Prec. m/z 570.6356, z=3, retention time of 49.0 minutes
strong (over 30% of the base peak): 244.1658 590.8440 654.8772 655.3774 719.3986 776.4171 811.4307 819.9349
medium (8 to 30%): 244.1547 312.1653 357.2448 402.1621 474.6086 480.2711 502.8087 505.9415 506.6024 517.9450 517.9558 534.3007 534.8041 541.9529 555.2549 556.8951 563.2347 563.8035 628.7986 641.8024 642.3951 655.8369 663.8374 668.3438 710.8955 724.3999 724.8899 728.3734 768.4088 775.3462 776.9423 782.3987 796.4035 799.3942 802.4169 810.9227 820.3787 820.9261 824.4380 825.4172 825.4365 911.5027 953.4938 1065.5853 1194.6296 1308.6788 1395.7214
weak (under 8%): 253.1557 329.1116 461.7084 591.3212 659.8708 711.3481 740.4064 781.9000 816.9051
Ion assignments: 244.17 = y2 | 357.24 = y3 | 642.40 = y5 | 911.50 = y8 | 534.30 = y9 2+ | 590.84 = y10 2+ | 654.88 = y11 2+ | 719.40 = y12 2+ | 776.42 = y13 2+ | 517.95 = y13 3+ | 819.93 = y14 2+ | 402.16 = b4 | 799.39 = b7 | 953.49 = b9 | 782.40 = b14 2+ | 740.41 = y6-NH3 | 710.90 = y12-NH3 2+ | 810.92 = y14-H2O 2+ | 811.43 = y14-NH3 2+ | 555.25 = int(PGDWV) | 668.34 = int(PGDWVI) | 534.80 = y9 2+ isotope | 655.38 = y11 2+ isotope
Rank 1: ASNEQLRPGDWVIPK
Certainty: 99%
Modifications: none | Molecular formula: C76H120N22O23 | Share of listed intensity explained: 58% | Neutral mass: 1708.885 Da | Residues the ladder does not order: P8-G9, W11-V12

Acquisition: The analysed material came from Adineta vaga. Experimental condition: material: whole animal soluble protein extract. Peptides were generated by digestion with trypsin. Recorded on timsTOF Pro.